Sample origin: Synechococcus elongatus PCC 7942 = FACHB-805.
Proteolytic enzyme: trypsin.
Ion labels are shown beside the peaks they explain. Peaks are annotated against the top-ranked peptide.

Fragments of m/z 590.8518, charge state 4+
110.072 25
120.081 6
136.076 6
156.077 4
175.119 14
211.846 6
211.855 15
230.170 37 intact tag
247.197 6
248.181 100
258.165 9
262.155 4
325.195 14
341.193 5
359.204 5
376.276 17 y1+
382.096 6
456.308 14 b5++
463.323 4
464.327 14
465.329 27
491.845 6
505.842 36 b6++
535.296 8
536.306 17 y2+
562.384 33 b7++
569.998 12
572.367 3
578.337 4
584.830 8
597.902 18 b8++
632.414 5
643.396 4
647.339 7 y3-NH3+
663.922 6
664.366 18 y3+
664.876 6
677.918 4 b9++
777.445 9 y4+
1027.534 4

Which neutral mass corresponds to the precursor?
First m/z − 1.00728, then × 4: 2359.378 Da.

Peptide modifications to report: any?
Yes. Modification(s): a TMT 6/10/11-plex tag on the N-terminus, a TMT 6/10/11-plex tag on K2, carbamidomethylation on C9, carbamidomethylation on C14 and a TMT 6/10/11-plex tag on K15.

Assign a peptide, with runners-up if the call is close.
[TMT6plex]-VK[TMT6plex]PGAVIAC[Carbamidomethyl]TQIQC[Carbamidomethyl]K[TMT6plex]
Posterior probability: 0.99